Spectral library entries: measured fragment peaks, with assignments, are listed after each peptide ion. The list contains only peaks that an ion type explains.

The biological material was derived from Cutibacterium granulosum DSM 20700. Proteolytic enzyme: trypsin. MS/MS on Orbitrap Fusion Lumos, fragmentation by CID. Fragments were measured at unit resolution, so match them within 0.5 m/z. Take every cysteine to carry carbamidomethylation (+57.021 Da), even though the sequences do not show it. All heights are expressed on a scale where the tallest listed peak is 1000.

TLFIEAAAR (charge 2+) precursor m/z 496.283
175.1   26 "y1"
187.1   278 "a2"
215.1   384 "b2"
246.3   56 "y2"
317.3   81 "y3"
362.3   252 "b3"
363.2   40 "b3 isotope"
388.3   98 "y4"
389.3   185 "y7++"
475.3   144 "b4"
517.3   240 "y5"
518.3   80 "y5 isotope"
586.4   33 "b5-H2O"
604.4   84 "b5"
630.4   230 "y6"
675.4   37 "b6"
777.5   1000 "y7"
778.5   292 "y7 isotope"
Posterior probability: 99%

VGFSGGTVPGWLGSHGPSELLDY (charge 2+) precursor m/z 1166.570
523.3   66 "y4"
588.3   132 "b7-H2O"
589.3   35 "b7-H2O isotope"
687.3   325 "b8-H2O"
688.4   102 "b8-H2O isotope"
705.4   221 "b8"
706.5   78 "b8 isotope"
836.4   21 "y7"
893.4   23 "y8"
1027.6   55 "b11-H2O"
1028.5   31 "b11-H2O isotope"
1030.5   50 "y9"
1031.6   40 "y9 isotope"
1045.4   45 "b11"
1140.7   88 "b12-H2O"
1141.7   43 "b12-H2O isotope"
1174.6   76 "y11"
1175.6   68 "y11 isotope"
1197.7   21 "b13-H2O"
1284.7   25 "b14-H2O"
1287.7   51 "y12"
1530.8   35 "y14"
1627.9   987 "y15"
1628.9   1000 "y15 isotope"
1727.0   35 "y16"
Posterior probability: 99%